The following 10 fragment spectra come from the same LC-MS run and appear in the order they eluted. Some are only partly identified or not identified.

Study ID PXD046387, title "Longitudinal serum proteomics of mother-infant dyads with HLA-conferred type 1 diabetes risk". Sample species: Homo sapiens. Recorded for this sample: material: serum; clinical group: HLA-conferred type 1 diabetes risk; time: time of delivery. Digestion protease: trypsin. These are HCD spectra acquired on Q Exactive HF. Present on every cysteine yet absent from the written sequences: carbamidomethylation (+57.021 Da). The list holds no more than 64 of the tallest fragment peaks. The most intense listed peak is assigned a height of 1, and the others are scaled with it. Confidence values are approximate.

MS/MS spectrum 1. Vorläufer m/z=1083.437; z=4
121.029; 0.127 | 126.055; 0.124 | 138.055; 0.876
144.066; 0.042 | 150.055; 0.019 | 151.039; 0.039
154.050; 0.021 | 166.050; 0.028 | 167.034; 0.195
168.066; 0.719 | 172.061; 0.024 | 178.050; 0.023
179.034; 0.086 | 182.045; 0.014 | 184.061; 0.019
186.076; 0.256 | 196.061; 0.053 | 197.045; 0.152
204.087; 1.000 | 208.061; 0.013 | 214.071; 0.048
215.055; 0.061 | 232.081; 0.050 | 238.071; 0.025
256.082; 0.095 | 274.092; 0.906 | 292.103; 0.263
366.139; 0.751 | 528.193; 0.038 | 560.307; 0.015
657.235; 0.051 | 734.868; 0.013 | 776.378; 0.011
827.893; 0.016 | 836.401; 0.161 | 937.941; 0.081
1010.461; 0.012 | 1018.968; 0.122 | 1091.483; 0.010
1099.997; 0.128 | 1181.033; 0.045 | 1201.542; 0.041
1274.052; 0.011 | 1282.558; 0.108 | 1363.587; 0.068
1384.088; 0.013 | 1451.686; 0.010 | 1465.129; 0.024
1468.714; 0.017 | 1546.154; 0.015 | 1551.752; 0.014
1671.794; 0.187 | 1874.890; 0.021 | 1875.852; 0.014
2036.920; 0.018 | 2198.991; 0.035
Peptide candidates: none found

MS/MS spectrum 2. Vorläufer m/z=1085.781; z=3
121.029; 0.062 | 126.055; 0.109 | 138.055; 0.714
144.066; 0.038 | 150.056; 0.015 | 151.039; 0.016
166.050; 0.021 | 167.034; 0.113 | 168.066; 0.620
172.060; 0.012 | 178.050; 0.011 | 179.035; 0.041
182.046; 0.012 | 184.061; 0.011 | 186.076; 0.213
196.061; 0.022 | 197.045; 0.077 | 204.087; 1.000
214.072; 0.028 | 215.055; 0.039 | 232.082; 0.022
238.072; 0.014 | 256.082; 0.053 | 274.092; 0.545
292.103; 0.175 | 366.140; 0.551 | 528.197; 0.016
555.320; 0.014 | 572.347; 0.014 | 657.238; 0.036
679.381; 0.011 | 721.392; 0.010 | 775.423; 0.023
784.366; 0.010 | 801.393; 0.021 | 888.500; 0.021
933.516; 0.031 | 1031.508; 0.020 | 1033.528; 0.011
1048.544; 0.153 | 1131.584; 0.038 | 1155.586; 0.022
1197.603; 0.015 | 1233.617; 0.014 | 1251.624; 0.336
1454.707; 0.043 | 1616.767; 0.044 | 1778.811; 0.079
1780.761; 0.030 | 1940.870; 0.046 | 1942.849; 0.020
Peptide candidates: {"AFGSNPN[+2204.7724]LTK via the M+2 peak": "90%"}
Molecular formula: C130H209N19O76
Peak assignments:
138.055  HexNAc fragment oxonium
144.066  HexNAc fragment oxonium
168.066  HexNAc-2H2O oxonium
186.076  HexNAc-H2O oxonium
204.087  HexNAc oxonium
274.092  NeuAc-H2O oxonium
292.103  NeuAc oxonium
366.140  HexHexNAc oxonium
528.197  Hex2HexNAc oxonium
555.320  y(5)-NH3
572.347  y(5)
657.238  HexHexNAcNeuAc oxonium
784.366  b(8)-NH3
801.393  b(8)
1048.544  Y0
1251.624  Y1
1454.707  Y2
1616.767  Y3
1778.811  Y4
1940.870  Y5

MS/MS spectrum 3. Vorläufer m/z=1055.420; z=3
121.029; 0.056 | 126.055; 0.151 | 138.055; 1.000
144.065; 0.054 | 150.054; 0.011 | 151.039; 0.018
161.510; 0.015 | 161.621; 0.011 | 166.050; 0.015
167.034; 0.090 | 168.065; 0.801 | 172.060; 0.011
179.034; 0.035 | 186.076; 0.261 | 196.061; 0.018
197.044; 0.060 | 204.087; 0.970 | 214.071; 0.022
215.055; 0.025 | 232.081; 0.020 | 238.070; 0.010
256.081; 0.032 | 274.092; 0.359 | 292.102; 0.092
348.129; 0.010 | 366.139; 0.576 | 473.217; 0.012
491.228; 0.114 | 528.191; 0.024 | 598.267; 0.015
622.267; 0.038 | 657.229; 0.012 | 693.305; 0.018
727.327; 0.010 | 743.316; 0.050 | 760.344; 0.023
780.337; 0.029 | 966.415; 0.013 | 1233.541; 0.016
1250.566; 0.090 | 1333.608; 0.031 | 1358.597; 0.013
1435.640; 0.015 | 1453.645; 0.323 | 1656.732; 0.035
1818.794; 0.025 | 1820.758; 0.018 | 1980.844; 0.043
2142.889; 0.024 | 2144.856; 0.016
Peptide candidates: {"LGN[+1913.6770]WSAMPSCK": "90%"}
Molecular formula: C126H202N20O69S2
Peak assignments:
138.055  HexNAc fragment oxonium
144.065  HexNAc fragment oxonium
168.065  HexNAc-2H2O oxonium
186.076  HexNAc-H2O oxonium
204.087  HexNAc oxonium
274.092  NeuAc-H2O oxonium
292.102  NeuAc oxonium
366.139  HexHexNAc oxonium
473.217  y(4)-H2O
491.228  y(4)
528.191  Hex2HexNAc oxonium
622.267  y(5)
657.229  HexHexNAcNeuAc oxonium
693.305  y(6)
727.327  Y1++
743.316  b(7)-NH3
760.344  b(7)
780.337  y(7)
966.415  y(8)
1250.566  Y0
1453.645  Y1
1656.732  Y2
2142.889  Y5

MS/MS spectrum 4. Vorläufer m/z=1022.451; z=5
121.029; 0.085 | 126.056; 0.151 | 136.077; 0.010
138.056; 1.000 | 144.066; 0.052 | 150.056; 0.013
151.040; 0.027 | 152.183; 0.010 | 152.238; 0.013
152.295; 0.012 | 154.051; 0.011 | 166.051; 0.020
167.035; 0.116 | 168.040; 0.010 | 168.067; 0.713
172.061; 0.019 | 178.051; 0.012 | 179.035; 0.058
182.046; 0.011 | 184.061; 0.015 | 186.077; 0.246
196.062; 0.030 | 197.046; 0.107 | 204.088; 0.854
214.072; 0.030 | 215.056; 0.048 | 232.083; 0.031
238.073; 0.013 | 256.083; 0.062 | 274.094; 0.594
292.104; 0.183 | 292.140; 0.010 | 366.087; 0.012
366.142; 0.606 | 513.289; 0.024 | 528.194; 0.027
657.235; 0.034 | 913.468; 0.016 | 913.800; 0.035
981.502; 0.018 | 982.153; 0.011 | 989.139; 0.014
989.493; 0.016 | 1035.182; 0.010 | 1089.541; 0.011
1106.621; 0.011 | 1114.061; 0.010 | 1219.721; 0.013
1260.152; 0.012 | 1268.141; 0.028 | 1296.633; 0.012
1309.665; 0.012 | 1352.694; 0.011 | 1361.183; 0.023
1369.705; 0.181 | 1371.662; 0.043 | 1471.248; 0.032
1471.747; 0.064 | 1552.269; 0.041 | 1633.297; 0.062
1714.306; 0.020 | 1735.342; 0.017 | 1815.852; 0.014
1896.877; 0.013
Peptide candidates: unassigned

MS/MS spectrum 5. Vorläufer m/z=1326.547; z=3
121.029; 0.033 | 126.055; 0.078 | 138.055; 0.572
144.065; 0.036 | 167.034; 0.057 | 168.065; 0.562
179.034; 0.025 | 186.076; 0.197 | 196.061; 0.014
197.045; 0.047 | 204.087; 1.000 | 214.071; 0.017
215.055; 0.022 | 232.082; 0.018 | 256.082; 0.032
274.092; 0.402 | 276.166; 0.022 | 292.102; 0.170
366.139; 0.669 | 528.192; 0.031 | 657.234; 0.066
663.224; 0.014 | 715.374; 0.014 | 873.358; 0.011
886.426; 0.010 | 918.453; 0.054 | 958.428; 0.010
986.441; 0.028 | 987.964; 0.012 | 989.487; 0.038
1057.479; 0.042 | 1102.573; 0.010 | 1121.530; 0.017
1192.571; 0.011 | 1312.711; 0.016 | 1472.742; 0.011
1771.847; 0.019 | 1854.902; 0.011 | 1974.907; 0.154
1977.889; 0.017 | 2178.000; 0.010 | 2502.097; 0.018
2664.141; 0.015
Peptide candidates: {"VCQDCPLLAPLN[+2204.7724]DTR via the M+1 peak": "90%"}
Molecular formula: C157H258N28O86S2
Peak assignments:
138.055  HexNAc fragment oxonium
144.065  HexNAc fragment oxonium
168.065  HexNAc-2H2O oxonium
186.076  HexNAc-H2O oxonium
204.087  HexNAc oxonium
274.092  NeuAc-H2O oxonium
276.166  y(2)
292.102  NeuAc oxonium
366.139  HexHexNAc oxonium
528.192  Hex2HexNAc oxonium
657.234  HexHexNAcNeuAc oxonium
663.224  b(5)
715.374  y(6)
873.358  b(7)
886.426  Y0++
986.441  b(8)
987.964  Y1++
1057.479  b(9)
1771.847  Y0
1974.907  Y1
2178.000  Y2
2502.097  Y4
2664.141  Y5

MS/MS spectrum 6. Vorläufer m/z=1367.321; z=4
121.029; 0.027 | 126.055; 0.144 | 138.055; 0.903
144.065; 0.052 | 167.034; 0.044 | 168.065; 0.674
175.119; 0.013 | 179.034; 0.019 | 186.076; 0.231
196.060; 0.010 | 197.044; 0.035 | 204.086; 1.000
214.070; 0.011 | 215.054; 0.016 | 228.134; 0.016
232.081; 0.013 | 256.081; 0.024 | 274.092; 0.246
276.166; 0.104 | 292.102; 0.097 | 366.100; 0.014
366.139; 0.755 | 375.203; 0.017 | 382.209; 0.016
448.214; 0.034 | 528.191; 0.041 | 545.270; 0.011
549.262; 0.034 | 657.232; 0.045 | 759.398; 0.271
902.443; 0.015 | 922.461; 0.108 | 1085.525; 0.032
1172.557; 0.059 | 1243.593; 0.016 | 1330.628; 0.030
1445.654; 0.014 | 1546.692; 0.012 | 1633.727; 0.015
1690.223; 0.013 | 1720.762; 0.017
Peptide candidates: not identified

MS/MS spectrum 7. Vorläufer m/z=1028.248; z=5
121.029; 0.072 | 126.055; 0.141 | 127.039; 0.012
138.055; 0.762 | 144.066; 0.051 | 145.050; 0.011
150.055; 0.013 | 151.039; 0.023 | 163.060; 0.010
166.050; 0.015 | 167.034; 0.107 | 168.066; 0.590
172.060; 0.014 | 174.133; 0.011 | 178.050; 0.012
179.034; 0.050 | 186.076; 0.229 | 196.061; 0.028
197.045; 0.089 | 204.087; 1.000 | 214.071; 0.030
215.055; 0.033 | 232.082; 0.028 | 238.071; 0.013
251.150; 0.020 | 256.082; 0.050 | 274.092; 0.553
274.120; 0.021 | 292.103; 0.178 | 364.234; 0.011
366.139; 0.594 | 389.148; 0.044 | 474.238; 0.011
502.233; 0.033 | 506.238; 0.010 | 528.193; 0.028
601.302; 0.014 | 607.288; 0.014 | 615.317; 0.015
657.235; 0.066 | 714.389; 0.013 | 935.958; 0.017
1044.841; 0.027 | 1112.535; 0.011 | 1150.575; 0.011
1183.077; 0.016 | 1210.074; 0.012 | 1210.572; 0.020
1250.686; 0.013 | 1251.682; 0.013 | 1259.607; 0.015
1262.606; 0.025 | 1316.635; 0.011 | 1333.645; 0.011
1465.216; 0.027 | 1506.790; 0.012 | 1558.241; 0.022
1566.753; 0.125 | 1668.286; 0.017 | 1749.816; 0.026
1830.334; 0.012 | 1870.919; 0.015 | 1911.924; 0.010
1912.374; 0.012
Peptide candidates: {"ICDLLVANNHFAHFFAPQNLTNMNK, glycosylated (about 2206 Da of glycan, composition uncertain), taking the precursor as the M+2 isotope peak": "90%"}
Peak assignments:
138.055  HexNAc fragment oxonium
144.066  HexNAc fragment oxonium
168.066  HexNAc-2H2O oxonium
186.076  HexNAc-H2O oxonium
204.087  HexNAc oxonium
274.092  NeuAc-H2O oxonium
274.120  b(2)
292.103  NeuAc oxonium
366.139  HexHexNAc oxonium
389.148  b(3)
474.238  a(4)
502.233  b(4)
506.238  y(4)
528.193  Hex2HexNAc oxonium
607.288  y(5)
615.317  b(5)
657.235  HexHexNAcNeuAc oxonium
714.389  b(6)
935.958  b(16)++
1044.841  Y1+++
1112.535  y(10)-H2O
1150.575  b(10)
1259.607  y(11)-H2O
1465.216  Y0++
1566.753  Y1++
1668.286  Y2++
1830.334  Y4++
1870.919  b(16)

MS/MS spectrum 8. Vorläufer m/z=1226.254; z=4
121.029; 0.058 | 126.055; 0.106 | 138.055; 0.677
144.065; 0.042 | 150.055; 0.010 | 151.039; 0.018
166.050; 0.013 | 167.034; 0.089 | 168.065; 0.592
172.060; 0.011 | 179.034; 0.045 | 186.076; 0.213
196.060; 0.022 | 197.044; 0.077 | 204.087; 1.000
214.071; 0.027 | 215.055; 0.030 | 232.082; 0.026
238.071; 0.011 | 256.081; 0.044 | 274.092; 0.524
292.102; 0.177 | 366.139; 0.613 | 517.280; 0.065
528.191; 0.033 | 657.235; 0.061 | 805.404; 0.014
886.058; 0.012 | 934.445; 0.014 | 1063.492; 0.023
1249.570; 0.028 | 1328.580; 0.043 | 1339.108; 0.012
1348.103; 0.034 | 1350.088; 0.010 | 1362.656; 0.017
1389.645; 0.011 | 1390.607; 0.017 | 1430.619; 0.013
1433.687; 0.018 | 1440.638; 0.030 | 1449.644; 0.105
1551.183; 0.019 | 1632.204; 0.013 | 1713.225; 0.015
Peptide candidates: {"ELPGVCN[+2204.7724]ETMMALWEECKPCLK via the M+2 peak": "90%"}
Molecular formula: C198H319N35O97S5
Peak assignments:
138.055  HexNAc fragment oxonium
144.065  HexNAc fragment oxonium
168.065  HexNAc-2H2O oxonium
186.076  HexNAc-H2O oxonium
204.087  HexNAc oxonium
274.092  NeuAc-H2O oxonium
292.102  NeuAc oxonium
366.139  HexHexNAc oxonium
517.280  y(4)
528.191  Hex2HexNAc oxonium
657.235  HexHexNAcNeuAc oxonium
805.404  y(6)
934.445  y(7)
1063.492  y(8)
1249.570  y(9)
1348.103  Y0++
1362.656  y(10)
1433.687  y(11)
1449.644  Y1++
1551.183  Y2++
1632.204  Y3++
1713.225  Y4++

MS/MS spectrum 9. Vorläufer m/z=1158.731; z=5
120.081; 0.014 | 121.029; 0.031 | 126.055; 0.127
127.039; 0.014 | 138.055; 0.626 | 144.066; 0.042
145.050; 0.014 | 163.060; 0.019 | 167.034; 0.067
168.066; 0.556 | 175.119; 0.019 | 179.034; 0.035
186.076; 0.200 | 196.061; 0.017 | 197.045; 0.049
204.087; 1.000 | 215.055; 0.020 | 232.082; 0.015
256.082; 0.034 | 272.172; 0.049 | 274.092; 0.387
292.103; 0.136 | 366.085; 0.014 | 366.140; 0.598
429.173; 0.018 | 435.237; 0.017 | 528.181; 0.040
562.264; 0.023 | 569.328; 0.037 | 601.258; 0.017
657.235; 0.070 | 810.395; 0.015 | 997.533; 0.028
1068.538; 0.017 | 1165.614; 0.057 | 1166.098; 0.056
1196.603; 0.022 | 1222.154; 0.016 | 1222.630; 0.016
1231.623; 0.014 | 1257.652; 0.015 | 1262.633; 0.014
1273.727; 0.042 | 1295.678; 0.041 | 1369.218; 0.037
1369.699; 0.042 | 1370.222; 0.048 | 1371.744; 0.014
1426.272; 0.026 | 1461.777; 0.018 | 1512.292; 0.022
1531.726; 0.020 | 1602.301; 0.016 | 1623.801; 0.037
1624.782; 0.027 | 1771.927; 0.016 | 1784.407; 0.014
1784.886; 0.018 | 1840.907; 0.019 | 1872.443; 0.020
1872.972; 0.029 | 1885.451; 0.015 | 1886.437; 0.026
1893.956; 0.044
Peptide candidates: no peptide assigned

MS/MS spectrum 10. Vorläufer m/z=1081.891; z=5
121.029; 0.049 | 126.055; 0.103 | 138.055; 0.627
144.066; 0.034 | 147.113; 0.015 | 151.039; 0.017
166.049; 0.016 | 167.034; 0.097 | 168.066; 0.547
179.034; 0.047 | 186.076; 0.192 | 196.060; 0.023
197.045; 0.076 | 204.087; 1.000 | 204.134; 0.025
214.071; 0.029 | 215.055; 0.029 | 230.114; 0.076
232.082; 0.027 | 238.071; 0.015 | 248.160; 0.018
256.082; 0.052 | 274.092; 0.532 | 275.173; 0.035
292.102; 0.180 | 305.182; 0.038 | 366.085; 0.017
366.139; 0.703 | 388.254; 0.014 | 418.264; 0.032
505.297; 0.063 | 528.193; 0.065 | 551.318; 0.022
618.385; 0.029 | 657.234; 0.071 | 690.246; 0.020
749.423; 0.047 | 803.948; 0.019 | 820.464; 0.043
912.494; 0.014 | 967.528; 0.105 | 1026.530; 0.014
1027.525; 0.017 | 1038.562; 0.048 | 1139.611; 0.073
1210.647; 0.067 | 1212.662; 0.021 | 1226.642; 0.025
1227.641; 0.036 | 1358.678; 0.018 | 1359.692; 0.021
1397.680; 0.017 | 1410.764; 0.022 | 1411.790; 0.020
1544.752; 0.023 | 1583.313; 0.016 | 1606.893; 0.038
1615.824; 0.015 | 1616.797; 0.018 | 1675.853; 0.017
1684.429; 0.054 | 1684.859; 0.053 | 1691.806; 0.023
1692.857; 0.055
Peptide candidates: no confident match